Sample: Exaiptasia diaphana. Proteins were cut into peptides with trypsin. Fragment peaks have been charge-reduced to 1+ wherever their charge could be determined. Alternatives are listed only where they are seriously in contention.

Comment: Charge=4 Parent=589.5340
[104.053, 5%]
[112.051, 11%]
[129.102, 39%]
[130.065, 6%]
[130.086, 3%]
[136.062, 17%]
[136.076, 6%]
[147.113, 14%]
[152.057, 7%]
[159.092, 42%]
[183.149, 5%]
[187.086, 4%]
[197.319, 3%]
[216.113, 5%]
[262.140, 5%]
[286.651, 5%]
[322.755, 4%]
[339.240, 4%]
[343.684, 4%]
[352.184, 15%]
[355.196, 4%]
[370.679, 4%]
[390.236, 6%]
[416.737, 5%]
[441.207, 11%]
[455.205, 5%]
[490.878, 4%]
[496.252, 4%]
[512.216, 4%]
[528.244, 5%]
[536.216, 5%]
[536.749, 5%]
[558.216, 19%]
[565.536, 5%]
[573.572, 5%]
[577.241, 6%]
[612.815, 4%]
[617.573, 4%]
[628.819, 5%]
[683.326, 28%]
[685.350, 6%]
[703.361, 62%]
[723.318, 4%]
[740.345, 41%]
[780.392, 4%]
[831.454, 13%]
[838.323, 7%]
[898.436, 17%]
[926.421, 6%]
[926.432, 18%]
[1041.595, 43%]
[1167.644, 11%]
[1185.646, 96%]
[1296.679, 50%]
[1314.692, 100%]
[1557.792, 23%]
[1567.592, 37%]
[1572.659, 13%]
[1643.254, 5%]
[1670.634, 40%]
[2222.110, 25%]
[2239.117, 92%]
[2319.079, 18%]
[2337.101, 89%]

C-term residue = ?
K, lysine.

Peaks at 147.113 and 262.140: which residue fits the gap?
The step is 115.027; aspartate (D) has residue mass 115.027 and matches it.

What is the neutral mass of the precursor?
2354.107 Da, from (m/z − 1.00728) × 4.

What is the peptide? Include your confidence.
QFRAS(+79.97)QGWEGSPIKPTDKDK [99%]

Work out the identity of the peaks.
- y1-18, 129.102
- y1-17, 130.086
- y1, 147.113
- imm W, 159.092
- y2, 262.140
- b5-98(2+), 286.651
- int. PIK, 339.240
- y6(2+), 352.184
- int. GSPI, 355.196
- y3, 390.236
- b8-18(2+), 512.216
- b9-98(2+), 536.749
- y6-18, 685.350
- y6, 703.361
- y7, 831.454
- b7-17, 838.323
- y9, 1041.595
- y11-18, 1167.644
- y11, 1185.646
- y12-18, 1296.679
- y12, 1314.692
- y14, 1557.792

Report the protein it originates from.
Receptor-type tyrosine-protein phosphatase N2-like (A0A913YAB1), residues 427 to 446.